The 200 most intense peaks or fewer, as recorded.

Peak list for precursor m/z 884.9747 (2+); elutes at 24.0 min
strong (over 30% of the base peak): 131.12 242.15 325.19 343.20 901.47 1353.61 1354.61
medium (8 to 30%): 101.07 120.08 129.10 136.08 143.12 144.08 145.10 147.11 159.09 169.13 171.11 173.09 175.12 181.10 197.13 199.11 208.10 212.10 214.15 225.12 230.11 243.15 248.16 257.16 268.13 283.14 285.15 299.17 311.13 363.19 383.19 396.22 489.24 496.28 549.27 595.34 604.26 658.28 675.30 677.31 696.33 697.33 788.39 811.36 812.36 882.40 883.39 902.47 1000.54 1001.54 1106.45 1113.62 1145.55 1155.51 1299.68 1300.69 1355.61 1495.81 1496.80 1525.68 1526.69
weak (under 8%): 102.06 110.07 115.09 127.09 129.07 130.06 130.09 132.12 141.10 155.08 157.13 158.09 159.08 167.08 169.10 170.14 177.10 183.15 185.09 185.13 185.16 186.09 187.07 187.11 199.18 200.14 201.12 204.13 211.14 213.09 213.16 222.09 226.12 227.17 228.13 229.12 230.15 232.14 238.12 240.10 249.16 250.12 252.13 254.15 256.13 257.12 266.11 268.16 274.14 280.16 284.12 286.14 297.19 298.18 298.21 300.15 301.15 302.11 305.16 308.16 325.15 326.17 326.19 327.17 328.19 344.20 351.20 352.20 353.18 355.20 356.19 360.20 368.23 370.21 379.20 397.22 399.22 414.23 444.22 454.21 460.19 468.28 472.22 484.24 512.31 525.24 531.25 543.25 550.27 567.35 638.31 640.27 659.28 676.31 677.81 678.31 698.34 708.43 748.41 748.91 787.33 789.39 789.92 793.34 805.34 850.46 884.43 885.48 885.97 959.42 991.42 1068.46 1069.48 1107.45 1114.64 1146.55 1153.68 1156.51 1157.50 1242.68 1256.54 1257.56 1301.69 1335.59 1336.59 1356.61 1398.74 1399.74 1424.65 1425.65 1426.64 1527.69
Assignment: TATPVGELVLIADEQGR - secure
Theoretical neutral mass: 1767.9367 Da
Error: -1.0 ppm
Explained intensity: 27%
Bonds covered: 15 of 16
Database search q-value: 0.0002
Observed mass: 1767.935 Da
Explained peaks: 175.12 y1, 232.14 y2, 360.20 y3, 489.24 y4, 604.26 y5, 675.30 y6, 788.39 y7, 901.47 y8, 1000.54 y9, 1113.62 y10, 1242.68 y11, 1299.68 y12, 1398.74 y13, 1495.81 y14, 748.41 y14²⁺, 173.09 b2, 274.14 b3, 158.09 y1-NH3, 472.22 y4-NH3, 658.28 y6-NH3, 789.92 y15-H2O²⁺, 155.08 b2-H2O, 256.13 b3-H2O, 353.18 b4-H2O, 638.31 b7-H2O, 850.46 b9-H2O, 145.10 a2, 254.15 int(PVG), 268.13 int(VGE-H2O), 280.16 int(TPV-H2O), 286.14 int(VGE), 298.18 int(TPV), 298.21 int(LIA), 355.20 int(TPVG), 383.19 int(PVGE), 399.22 int(VGEL), 496.28 int(PVGEL), 595.34 int(PVGELV), 101.07 Imm-Q, 102.06 Imm-E, 659.28 y6-NH3 M+1, 676.31 y6 M+1, 748.91 y14²⁺ M+1, 789.39 y7 M+1, 902.47 y8 M+1, 1001.54 y9 M+1, 1114.64 y10 M+1, 1300.69 y12 M+1, 1301.69 y12 M+2, 1399.74 y13 M+1

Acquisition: The sample was digested using trypsin. Spectra were recorded on Q Exactive HF using HCD fragmentation.